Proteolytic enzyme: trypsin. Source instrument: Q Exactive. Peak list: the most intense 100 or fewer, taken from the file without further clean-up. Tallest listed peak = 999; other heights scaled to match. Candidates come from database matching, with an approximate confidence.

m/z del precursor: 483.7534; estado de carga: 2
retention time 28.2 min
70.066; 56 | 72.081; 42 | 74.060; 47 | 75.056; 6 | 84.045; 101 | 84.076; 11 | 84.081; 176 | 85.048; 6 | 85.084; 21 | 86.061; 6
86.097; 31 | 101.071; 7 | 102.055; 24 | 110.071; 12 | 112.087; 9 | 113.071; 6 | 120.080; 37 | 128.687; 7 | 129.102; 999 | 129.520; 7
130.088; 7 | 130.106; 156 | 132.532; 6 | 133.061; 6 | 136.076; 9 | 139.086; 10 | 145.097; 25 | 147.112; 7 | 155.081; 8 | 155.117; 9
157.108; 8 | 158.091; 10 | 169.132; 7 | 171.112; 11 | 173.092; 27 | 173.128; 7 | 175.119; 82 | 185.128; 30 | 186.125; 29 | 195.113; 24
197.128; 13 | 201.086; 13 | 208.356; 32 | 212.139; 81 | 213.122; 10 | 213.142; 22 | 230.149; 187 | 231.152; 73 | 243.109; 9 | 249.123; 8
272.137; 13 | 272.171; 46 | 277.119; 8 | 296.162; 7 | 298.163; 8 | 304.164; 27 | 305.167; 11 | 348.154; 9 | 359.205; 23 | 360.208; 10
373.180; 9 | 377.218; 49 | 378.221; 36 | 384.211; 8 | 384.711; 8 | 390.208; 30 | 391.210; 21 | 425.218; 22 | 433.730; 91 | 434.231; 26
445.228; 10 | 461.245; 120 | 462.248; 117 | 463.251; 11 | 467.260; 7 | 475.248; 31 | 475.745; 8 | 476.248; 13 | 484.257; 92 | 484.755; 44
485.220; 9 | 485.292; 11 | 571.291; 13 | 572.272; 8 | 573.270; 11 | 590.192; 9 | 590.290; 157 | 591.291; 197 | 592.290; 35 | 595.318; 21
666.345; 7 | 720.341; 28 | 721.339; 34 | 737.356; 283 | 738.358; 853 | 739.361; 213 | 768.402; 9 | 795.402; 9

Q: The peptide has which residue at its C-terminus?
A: R, arginine.

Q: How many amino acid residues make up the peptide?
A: It has 8 residues.

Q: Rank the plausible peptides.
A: TKFEATNR - 0.99

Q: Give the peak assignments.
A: 737.356: y6+; 230.149: b2+; 84.081: Imm-K-NH3; 590.290: y5+; 461.245: y4+; 84.045: Imm-E-H2O; 175.119: y1+; 212.139: b2-H2O+; 231.152: b2+ 13C; 377.218: b3+; 74.060: a1+; 120.080: Imm-F; 390.208: y3+; 102.055: Imm-E; 359.205: b3-H2O+; 213.142: b2-H2O+ 13C; 85.084: Imm-K-NH3 13C; 476.248: internal-KFEA; 272.137: y2-NH3+; 360.208: b3-H2O+ 13C; 213.122: b2-NH3+; 158.091: y1-NH3+; 348.154: internal-FEA; 112.087: Imm-R-NH3; 373.180: y3-NH3+; 572.272: y5-H2O+; 157.108: y1-H2O+; 85.048: Imm-E-H2O 13C

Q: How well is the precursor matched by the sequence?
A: The theoretical m/z is 483.7538, which gives an error of -0.8 ppm.

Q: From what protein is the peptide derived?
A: DNA-directed RNA polymerase subunit beta' (rpoC, A0A9R0U633), residues 1169 to 1176.

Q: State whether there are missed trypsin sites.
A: 1, namely after K2.

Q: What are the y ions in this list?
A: y1, y3, y4, y5 and y6.